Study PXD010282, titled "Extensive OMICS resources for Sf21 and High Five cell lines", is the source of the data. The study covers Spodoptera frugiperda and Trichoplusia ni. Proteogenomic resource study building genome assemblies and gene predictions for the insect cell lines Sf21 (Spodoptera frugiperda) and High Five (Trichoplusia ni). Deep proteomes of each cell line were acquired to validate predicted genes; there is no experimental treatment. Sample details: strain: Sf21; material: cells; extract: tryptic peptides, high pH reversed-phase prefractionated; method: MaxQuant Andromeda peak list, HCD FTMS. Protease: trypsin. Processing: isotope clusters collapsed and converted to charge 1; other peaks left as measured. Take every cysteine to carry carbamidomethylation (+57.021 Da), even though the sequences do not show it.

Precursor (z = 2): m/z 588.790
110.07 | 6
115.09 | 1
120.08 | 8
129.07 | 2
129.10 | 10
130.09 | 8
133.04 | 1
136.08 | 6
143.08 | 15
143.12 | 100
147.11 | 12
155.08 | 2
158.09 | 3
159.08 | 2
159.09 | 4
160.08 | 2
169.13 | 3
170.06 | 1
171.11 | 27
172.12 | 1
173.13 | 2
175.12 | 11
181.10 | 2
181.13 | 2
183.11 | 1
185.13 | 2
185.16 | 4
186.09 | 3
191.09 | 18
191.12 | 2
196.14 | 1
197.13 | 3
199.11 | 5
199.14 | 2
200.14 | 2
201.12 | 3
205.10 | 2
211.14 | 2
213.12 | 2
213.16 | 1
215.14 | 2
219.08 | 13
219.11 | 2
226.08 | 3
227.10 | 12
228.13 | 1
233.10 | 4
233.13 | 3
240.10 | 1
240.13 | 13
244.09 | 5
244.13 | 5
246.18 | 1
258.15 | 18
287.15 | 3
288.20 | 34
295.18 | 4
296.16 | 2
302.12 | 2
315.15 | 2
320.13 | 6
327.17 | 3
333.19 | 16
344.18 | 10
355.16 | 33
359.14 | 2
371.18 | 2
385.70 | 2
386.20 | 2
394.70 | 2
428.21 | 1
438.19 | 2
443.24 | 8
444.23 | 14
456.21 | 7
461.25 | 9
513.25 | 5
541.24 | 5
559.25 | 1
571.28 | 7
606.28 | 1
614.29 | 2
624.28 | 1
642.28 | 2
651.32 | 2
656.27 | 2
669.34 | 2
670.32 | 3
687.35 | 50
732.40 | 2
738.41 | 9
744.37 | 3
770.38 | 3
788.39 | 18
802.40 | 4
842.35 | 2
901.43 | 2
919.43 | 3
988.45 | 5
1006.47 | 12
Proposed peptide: GISMTPEQWK
Confidence: 99%
Modified residues: none | Monoisotopic mass: 1175.5645 Da | Cleavages seen: 7 of 9 | Source protein: RNA polymerase II transcriptional coactivator (LOC118265624, A0A2H1V6G4) | Residues: 80-89
Assigned peaks: 147.11 y(1)+ +K; 333.19 y(2)+ +W; 461.25 y(3)+ +Q; 687.35 y(5)+ +PE; 344.18 y(5)++; 788.39 y(6)+ +T; 394.70 y(6)++; 919.43 y(7)+ +M; 1006.47 y(8)+ +S; 171.11 b(2)+ +GI; 258.15 b(3)+ +S; 129.10 y(1)-H2O+; 130.09 y(1)-NH3+; 443.24 y(3)-H2O+; 444.23 y(3)-NH3+; 669.34 y(5)-H2O+; 670.32 y(5)-NH3+; 770.38 y(6)-H2O+; 385.70 y(6)-H2O++; 901.43 y(7)-H2O+; 988.45 y(8)-H2O+; 240.13 b(3)-H2O+; 371.18 b(4)-H2O+; 143.12 a(2)+; 173.13 int. IS-CO; 181.10 int. TP-H2O; 183.11 int. IS-H2O; 191.09 int. SM-CO; 199.11 int. TP; 201.12 int. IS; 205.10 int. MT-CO; 219.08 int. SM; 227.10 int. PE; 233.10 int. MT; 287.15 int. QW-CO; 302.12 int. SMT-H2O; 315.15 int. QW; 320.13 int. SMT; 355.16 int. PEQ; 456.21 int. TPEQ; 541.24 int. PEQW; 159.09 immonium W; 172.12 b(2)+ isotope